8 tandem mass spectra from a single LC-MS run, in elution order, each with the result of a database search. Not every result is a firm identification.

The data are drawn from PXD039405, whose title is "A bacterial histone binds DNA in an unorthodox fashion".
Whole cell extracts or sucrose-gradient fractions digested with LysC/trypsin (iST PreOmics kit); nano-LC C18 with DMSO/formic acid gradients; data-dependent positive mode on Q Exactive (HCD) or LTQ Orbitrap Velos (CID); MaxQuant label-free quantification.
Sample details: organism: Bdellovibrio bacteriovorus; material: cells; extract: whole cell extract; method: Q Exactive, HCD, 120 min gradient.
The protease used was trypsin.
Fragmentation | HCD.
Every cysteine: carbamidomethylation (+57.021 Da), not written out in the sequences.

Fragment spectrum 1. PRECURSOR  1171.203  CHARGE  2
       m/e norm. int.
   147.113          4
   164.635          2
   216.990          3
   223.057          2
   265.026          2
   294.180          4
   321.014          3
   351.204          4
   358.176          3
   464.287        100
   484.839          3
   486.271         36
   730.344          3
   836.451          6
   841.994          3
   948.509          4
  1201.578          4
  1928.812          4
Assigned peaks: no assignments
Call: unassigned

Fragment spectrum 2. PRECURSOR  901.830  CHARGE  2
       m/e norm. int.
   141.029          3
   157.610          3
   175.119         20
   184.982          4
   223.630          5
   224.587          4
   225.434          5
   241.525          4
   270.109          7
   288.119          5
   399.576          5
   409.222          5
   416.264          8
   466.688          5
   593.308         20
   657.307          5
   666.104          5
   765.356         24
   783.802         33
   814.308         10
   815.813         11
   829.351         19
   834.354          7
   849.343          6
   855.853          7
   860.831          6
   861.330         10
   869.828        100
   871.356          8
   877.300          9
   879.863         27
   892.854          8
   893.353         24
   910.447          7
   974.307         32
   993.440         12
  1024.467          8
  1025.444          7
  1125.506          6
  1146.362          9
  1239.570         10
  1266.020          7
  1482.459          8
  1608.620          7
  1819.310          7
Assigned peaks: no assignments
Call: no confident match

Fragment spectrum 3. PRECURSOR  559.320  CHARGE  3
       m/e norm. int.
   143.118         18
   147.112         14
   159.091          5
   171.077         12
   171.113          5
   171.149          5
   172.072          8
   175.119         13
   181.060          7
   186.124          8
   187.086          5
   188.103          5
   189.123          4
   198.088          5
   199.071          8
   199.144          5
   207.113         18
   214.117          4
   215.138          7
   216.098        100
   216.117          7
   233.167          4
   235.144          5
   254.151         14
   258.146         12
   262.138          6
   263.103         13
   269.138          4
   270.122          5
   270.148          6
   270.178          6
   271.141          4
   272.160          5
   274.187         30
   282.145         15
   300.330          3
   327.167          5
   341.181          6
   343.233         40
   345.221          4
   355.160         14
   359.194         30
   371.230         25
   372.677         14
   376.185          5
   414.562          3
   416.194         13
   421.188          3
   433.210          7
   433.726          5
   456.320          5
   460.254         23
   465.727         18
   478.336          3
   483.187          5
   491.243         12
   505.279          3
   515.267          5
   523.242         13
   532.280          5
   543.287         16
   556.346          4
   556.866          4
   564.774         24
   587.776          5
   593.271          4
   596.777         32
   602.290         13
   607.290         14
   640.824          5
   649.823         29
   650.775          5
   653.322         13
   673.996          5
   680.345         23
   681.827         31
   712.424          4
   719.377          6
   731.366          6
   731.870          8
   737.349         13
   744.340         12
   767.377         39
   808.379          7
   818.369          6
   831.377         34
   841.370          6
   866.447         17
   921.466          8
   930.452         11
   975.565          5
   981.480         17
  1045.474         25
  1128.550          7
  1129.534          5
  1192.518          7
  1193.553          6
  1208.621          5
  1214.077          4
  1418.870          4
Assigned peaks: no assignments
Call: none found

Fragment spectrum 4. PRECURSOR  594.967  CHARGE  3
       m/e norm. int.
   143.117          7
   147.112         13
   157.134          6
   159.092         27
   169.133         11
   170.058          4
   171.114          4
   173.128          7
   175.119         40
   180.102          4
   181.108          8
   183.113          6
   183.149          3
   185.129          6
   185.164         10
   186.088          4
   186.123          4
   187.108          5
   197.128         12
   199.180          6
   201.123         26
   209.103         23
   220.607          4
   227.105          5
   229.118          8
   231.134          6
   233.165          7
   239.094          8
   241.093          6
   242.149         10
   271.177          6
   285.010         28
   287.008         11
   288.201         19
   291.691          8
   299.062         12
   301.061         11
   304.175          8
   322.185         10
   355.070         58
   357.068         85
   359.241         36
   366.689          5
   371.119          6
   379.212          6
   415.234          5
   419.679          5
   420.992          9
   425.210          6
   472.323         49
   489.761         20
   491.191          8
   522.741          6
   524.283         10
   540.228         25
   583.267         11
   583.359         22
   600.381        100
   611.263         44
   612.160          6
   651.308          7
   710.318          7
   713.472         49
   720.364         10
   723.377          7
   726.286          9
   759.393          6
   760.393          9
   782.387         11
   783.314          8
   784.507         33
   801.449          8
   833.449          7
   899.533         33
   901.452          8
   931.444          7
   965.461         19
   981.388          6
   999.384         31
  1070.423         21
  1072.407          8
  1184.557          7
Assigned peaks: no assignments
Call: no reliable match

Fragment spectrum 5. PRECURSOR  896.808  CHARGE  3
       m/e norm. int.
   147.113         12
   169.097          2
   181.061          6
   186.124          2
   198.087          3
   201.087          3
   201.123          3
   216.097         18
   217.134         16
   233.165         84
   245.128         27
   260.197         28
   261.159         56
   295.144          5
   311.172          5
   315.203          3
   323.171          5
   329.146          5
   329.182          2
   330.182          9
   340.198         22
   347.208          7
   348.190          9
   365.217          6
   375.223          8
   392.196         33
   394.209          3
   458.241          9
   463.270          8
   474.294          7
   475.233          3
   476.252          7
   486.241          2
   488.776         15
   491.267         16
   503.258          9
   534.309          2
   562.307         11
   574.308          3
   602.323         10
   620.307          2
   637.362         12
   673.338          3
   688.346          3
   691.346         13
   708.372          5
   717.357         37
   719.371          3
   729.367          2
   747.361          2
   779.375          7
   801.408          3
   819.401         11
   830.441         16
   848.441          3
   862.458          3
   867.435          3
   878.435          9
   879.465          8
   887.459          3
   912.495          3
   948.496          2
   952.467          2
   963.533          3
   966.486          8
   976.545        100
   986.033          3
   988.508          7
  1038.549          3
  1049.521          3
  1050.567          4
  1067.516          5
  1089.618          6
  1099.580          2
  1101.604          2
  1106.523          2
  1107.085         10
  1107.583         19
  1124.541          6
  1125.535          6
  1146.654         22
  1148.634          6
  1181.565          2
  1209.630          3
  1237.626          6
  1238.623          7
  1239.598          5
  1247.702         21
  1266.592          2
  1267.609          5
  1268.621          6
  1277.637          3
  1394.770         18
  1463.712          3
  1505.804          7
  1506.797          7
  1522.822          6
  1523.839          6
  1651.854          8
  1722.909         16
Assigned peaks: no assignments
Call: no confident match

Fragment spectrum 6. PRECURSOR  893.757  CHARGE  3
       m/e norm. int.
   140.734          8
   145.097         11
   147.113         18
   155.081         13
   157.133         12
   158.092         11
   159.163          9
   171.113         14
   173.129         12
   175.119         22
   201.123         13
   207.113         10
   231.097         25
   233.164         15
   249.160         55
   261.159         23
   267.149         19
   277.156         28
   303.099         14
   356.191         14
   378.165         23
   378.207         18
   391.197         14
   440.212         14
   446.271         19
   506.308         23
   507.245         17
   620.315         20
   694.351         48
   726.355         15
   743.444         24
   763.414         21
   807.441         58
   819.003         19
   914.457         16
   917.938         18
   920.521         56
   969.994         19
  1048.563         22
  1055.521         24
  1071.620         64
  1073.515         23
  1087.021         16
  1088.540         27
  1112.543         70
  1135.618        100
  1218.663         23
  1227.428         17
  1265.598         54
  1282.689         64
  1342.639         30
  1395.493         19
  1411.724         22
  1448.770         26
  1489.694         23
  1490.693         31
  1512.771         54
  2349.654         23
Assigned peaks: 175.119 = y1, 506.308 = y4, 763.414 = y6, 1055.521 = y8, 1112.543 = y9, 1342.639 = y11, 1489.694 = y12, 356.191 = b3, 158.092 = y1-NH3, 1490.693 = y12 iso1
Call: INQDADLYASVFTEGYEQEFALR
ID confidence: 90%

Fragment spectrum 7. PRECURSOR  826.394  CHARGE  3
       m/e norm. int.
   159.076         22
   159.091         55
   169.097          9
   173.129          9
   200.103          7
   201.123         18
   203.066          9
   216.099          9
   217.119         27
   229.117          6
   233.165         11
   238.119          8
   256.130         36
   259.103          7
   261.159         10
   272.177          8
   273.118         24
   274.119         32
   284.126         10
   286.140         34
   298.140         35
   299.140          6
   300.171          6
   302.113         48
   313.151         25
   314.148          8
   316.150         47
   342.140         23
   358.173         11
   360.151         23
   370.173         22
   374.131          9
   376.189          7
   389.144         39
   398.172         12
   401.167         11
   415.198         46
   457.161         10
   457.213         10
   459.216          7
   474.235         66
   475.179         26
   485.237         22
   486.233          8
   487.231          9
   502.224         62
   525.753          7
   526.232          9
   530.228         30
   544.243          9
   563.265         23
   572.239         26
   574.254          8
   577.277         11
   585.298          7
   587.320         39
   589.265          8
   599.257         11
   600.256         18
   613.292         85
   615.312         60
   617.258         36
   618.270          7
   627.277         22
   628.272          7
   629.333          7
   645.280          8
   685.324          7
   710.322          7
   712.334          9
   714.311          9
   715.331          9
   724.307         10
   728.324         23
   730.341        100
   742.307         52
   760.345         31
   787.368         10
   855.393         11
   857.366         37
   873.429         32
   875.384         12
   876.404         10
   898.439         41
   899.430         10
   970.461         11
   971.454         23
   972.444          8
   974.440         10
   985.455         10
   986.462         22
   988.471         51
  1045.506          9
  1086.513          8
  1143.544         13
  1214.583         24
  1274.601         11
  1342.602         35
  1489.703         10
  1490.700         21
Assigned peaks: no assignments
Call: no peptide assigned

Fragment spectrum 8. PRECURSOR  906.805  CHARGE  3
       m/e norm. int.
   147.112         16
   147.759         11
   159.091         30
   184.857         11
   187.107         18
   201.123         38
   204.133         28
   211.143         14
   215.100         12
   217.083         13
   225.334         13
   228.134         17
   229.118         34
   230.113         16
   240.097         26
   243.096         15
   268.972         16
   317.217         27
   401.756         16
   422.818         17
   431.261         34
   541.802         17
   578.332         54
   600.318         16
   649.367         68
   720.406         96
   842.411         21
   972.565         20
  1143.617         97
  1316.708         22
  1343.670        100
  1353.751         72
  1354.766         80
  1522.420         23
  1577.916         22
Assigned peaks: 147.112 = y1, 204.133 = y2, 317.217 = y3, 431.261 = y4, 578.332 = y5, 649.367 = y6, 720.406 = y7, 1343.670 = b13, 187.107 = y2-NH3, 201.123 = int. SL, 228.134 = int. LN, 229.118 = int. VE, 159.091 = immonium W
Call: LGVSLNEATTLEDVEQIWAAFNLGK
ID confidence: 90%